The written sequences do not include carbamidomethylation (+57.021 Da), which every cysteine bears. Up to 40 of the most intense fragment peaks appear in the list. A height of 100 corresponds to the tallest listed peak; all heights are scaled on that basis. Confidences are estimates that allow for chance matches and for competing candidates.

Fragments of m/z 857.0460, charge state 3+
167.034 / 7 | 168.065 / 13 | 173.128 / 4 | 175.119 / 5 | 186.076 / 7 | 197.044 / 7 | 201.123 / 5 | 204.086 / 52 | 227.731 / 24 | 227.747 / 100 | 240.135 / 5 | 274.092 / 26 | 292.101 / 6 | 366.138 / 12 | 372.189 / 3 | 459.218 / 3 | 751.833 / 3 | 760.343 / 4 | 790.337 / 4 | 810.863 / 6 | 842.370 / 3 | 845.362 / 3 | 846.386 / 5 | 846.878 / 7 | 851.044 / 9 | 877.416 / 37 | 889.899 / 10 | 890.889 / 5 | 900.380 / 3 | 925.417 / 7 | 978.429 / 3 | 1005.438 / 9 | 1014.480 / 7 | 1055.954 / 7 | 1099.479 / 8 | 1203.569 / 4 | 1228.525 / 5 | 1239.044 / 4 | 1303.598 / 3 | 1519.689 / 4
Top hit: LSGNSTCASATSETTSHPTCGSVTR, 99%
PTMs: only the fixed ones
Theoretical neutral mass: 2568.1180 Da
Precursor mass error: -0.7 ppm
Intensity explained: 35%
Bond coverage: 14 of 24
Neutral mass: 2568.116 Da
Order taken from the database: G3-N4, S12-E13, T14-S16, P18-T24
Annotation: 173.128 (a2) | 175.119 (y1) | 201.123 (b2) | 240.135 (b3-H2O) | 372.189 (b4) | 459.218 (b5) | 751.833 (y14-NH3++) | 760.343 (y14++) | 790.337 (y23+++) | 810.863 (y15++) | 846.386 (y16++) | 851.044 (parent-H2O+++) | 877.416 (y8) | 889.899 (y17++) | 925.417 (y18++) | 1005.438 (y19++) | 1014.480 (y9) | 1055.954 (y20++) | 1099.479 (y21++) | 1228.525 (y24++) | 1303.598 (y12) | 1519.689 (y14)

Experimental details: The protein sample was treated with trypsin for digestion. Method used for fragmentation: HCD.